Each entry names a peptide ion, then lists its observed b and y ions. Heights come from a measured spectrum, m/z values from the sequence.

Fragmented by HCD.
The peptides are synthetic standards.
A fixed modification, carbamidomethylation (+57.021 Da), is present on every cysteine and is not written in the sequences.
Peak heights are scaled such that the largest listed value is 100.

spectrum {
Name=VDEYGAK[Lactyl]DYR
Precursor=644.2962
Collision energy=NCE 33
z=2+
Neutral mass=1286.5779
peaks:
#1 175.12(29) = y1
#2 215.10(50) = b2
#3 338.18(62) = y2
#4 344.15(25) = b3
#5 391.20(3) = y6^2
#6 453.21(14) = y3
#7 472.73(4) = y7^2
#8 653.33(17) = y4
#9 724.36(19) = y5
#10 781.38(100) = y6
#11 944.45(51) = y7
#12 1073.49(29) = y8
#13 1188.52(35) = y9
}

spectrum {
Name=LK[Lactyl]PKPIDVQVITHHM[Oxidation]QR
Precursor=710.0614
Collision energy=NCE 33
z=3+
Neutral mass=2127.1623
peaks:
#1 175.12(31) = y1
#2 270.18(5) = b4^2
#3 303.18(7) = y2
#4 314.21(50) = b2
#5 362.67(7) = y5^2
#6 413.19(7) = y6^2
#7 432.76(3) = b7^2
#8 450.21(10) = y3
#9 469.73(7) = y7^2
#10 482.30(6) = b8^2
#11 546.33(10) = b9^2
#12 583.30(5) = y9^2
#13 587.27(24) = y4
#14 595.86(5) = b10^2
#15 632.83(6) = y10^2
#16 690.35(13) = y11^2
#17 724.33(18) = y5
#18 746.89(3) = y12^2
#19 795.41(100) = y13^2
#20 825.38(31) = y6
#21 859.46(4) = y14^2
#22 864.52(6) = b7
#23 907.99(60) = y15^2
#24 938.46(23) = y7
#25 963.59(9) = b8
#26 1037.53(15) = y8
#27 1091.65(7) = b9
#28 1165.59(14) = y9
#29 1190.71(4) = b10
#30 1264.66(8) = y10
#31 1379.68(4) = y11
#32 1589.82(3) = y13
}

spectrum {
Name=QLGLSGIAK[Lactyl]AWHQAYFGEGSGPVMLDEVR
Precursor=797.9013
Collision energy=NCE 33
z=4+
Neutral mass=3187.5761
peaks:
#1 175.12(100) = y1
#2 242.15(17) = b2
#3 299.17(14) = b3
#4 551.78(18) = y10^2
#5 673.32(16) = y13^2
#6 731.89(12) = b13^2
#7 878.43(32) = y23^3
#8 897.44(28) = y24^3
#9 922.48(14) = b16^2
#10 996.47(16) = y18^2
#11 1015.51(64) = b18^2
#12 1015.52(64) = y9
#13 1044.02(13) = b19^2
#14 1102.56(51) = y10
#15 1345.64(40) = y13
#16 1345.66(40) = y24^2
}

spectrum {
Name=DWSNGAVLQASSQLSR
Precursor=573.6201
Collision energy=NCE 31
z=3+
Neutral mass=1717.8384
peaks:
#1 175.12(92) = y1
#2 262.15(77) = y2
#3 295.67(8) = y5^2
#4 302.11(51) = b2
#5 375.24(16) = y3
#6 495.27(3) = y9^2
#7 503.29(9) = y4
#8 560.21(3) = b5
#9 590.33(48) = y5
#10 631.25(26) = b6
#11 677.36(91) = y6
#12 730.32(16) = b7
#13 748.39(100) = y7
#14 843.40(9) = b8
#15 876.45(71) = y8
#16 989.54(20) = y9
#17 1088.61(1) = y10
}

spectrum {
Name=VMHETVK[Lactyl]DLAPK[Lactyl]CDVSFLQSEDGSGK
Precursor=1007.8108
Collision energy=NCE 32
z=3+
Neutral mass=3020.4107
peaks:
#1 147.11(100) = y1
#2 204.13(16) = y2
#3 291.17(4) = y3
#4 340.15(2) = y7^2
#5 348.19(20) = y4
#6 368.18(2) = b3
#7 463.21(21) = y5
#8 497.22(13) = b4
#9 506.74(19) = b8^2
#10 592.26(23) = y6
#11 679.29(31) = y7
#12 807.35(9) = y8
#13 897.45(5) = b7
#14 913.42(7) = y16^2
#15 920.43(32) = y9
#16 948.94(32) = y17^2
#17 977.97(19) = b16^2
#18 1005.48(22) = y18^2
#19 1012.48(79) = b8
#20 1067.50(30) = y10
#21 1108.04(8) = b18^2
#22 1125.56(50) = b9
#23 1154.53(97) = y11
#24 1172.07(2) = b19^2
#25 1196.60(90) = b10
#26 1215.59(4) = b20^2
#27 1253.60(7) = y12
#28 1263.11(6) = y22^2
}

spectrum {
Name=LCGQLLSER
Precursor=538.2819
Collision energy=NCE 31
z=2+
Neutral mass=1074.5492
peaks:
#1 175.12(50) = y1
#2 274.12(25) = b2
#3 304.16(3) = y2
#4 331.14(3) = b3
#5 373.21(6) = y6^2
#6 391.19(20) = y3
#7 459.20(10) = b4
#8 481.74(22) = y8^2
#9 504.28(20) = y4
#10 617.36(46) = y5
#11 685.37(1) = b6
#12 745.42(11) = y6
#13 802.44(100) = y7
#14 962.47(22) = y8
}

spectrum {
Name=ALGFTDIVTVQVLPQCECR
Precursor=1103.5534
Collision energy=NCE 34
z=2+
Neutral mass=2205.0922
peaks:
#1 175.12(7) = y1
#2 185.13(7) = b2
#3 242.15(8) = b3
#4 335.15(9) = y2
#5 389.22(4) = b4
#6 464.19(2) = y3
#7 490.27(2) = b5
#8 605.29(14) = b6
#9 624.22(4) = y4
#10 718.38(9) = b7
#11 752.28(1) = y5
#12 801.41(1) = y13^2
#13 817.45(6) = b8
#14 849.33(100) = y6
#15 918.49(2) = b9
#16 962.42(40) = y7
#17 1017.56(1) = b10
#18 1061.49(23) = y8
#19 1145.62(1) = b11
#20 1189.55(54) = y9
#21 1288.61(26) = y10
#22 1389.66(59) = y11
#23 1488.73(40) = y12
#24 1601.81(6) = y13
#25 1716.84(6) = y14
#26 1817.89(5) = y15
}

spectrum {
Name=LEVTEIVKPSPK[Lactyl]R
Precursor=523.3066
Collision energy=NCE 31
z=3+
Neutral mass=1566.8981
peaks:
#1 175.12(39) = y1
#2 243.13(100) = b2
#3 342.20(23) = b3
#4 375.24(6) = y2
#5 392.74(7) = y6^2
#6 442.27(7) = y7^2
#7 443.25(30) = b4
#8 472.29(5) = y3
#9 498.81(6) = y8^2
#10 559.32(9) = y4
#11 563.33(16) = y9^2
#12 572.29(7) = b5
#13 613.86(34) = y10^2
#14 656.37(75) = y5
#15 663.39(75) = y11^2
#16 727.91(28) = y12^2
#17 784.47(30) = y6
#18 883.54(27) = y7
#19 912.54(2) = b8
#20 996.62(5) = y8
#21 1125.66(1) = y9
}

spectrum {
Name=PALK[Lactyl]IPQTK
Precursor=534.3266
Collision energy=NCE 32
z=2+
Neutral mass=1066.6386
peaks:
#1 147.11(19) = y1
#2 169.10(65) = b2
#3 248.16(17) = y2
#4 282.18(18) = b3
#5 298.19(2) = b5^2
#6 346.72(1) = b6^2
#7 393.74(1) = y6^2
#8 410.75(1) = b7^2
#9 450.28(5) = y7^2
#10 473.27(100) = y4
#11 482.30(35) = b4
#12 485.80(3) = y8^2
#13 586.36(26) = y5
#14 595.38(23) = b5
#15 692.43(3) = b6
#16 786.47(18) = y6
#17 820.49(2) = b7
#18 899.56(32) = y7
#19 921.54(1) = b8
#20 970.59(19) = y8
}

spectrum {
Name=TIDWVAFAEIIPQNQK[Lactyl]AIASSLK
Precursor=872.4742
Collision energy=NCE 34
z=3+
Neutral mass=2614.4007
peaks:
#1 147.11(10) = y1
#2 215.14(15) = b2
#3 260.20(5) = y2
#4 330.17(24) = b3
#5 347.23(10) = y3
#6 434.26(15) = y4
#7 505.30(24) = y5
#8 516.25(10) = b4
#9 566.32(2) = y10^2
#10 615.31(10) = b5
#11 618.38(18) = y6
#12 678.88(74) = y12^2
#13 686.35(8) = b6
#14 689.42(27) = y7
#15 735.42(3) = y13^2
#16 833.42(7) = b7
#17 889.54(16) = y8
#18 904.46(7) = b8
#19 1017.59(8) = y9
#20 1033.50(11) = b9
#21 1131.64(31) = y10
#22 1146.58(2) = b10
#23 1259.67(5) = b11
#24 1259.70(5) = y11
#25 1356.72(100) = b12
#26 1356.75(100) = y12
#27 1469.83(8) = y13
}